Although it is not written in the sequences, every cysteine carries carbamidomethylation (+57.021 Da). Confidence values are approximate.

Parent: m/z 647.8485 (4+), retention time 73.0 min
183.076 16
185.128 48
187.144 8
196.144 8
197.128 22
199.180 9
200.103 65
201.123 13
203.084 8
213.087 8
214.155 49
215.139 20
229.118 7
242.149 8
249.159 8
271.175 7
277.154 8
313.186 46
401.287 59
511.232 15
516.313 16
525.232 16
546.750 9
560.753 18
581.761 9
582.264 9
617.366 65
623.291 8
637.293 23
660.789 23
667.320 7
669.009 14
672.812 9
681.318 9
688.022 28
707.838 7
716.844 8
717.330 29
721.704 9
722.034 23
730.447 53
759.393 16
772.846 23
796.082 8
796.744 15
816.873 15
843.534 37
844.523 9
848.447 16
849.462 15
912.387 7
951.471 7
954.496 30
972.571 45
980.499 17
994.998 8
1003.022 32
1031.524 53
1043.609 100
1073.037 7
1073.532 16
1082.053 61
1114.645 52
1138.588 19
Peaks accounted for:
y3 +LLR: 401.287
y4 +D: 516.313
y5 +T: 617.366
y6 +I: 730.447
y7 +I: 843.534
y8 +E: 972.571
y9 +A: 1043.609
y10 +A: 1114.645
y14++: 848.447
y16++ +PD: 954.496
y17++ +P: 1003.022
y17+++: 669.009
y18++ +G: 1031.524
y18+++: 688.022
y19++ +T: 1082.053
y19+++: 721.704
y20++ +I: 1138.588
y20+++: 759.393
b2 +IA: 185.128
b3 +Q: 313.186
y2-NH3: 271.175
y19-H2O++: 1073.037
y19-NH3++: 1073.532
internal IT-CO: 187.144
internal IT-H2O: 197.128
internal AQ: 200.103
internal DL-CO: 201.123
internal PD: 213.087
internal QI-CO: 214.155
internal IT: 215.139
internal DL: 229.118
internal QI: 242.149
Potential peptides:
- IAQITGPPDRCQHAAEIITDLLR - 0.99
PTMs: only the fixed ones | Mass error: +4.2 ppm | Cleavages seen: 15 of 22 | Organism: Homo sapiens | Residues whose order the peaks leave open: I1-A2, P8-D9, R10-H13, L21-R23

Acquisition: Sample: Homo sapiens. Sample details: clinical group: rheumatoid arthritis; material: CD14+ monocytes; method: LC-MS/MS Q Exactive. Peptides were generated by digestion with trypsin. Fragmentation | HCD.